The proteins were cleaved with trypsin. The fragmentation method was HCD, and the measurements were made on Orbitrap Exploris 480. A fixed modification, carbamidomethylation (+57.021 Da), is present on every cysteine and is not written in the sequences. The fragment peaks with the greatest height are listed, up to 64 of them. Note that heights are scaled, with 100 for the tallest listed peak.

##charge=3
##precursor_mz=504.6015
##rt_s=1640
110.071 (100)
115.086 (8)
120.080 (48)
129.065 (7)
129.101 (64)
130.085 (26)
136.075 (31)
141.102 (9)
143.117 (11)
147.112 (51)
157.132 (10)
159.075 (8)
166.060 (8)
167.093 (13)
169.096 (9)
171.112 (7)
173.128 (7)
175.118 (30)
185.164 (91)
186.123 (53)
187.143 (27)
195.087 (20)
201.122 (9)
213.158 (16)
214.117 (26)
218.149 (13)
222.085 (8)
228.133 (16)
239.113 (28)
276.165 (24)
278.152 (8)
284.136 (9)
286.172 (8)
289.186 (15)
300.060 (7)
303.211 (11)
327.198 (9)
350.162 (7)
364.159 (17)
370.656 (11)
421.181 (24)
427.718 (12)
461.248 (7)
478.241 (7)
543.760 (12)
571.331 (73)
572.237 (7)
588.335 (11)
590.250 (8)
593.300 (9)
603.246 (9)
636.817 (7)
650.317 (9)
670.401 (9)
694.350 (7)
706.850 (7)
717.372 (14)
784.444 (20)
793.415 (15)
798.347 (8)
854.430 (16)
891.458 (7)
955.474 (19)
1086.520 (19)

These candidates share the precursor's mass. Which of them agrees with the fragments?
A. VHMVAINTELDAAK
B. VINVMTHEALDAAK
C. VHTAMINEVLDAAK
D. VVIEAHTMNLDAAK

B = VINVMTHEALDAAK.

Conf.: 99%
Identified fragments:
* 110.07 = imm. H
* 129.10 = y(1)-H2O
* 130.09 = y(1)-NH3
* 147.11 = y(1)
* 185.16 = a(2)
* 201.12 = y(2)-NH3
* 213.16 = b(2)
* 218.15 = y(2)
* 289.19 = y(3)
* 327.20 = b(3)
* 427.72 = y(8)++
* 478.24 = y(9)++
* 543.76 = y(10)++
* 588.34 = y(6)
* 593.30 = y(11)++
* 650.32 = y(12)++
* 706.85 = y(13)++
* 717.37 = y(7)
* 854.43 = y(8)
* 955.47 = y(9)
* 1086.52 = y(10)
Apparently also in the isolation window: THSTYHNVPWLR (3+), giving y(1) 175.12, b(2) 239.11, y(4) 571.33, b(5) 590.25, y(5) 670.40, y(6) 784.44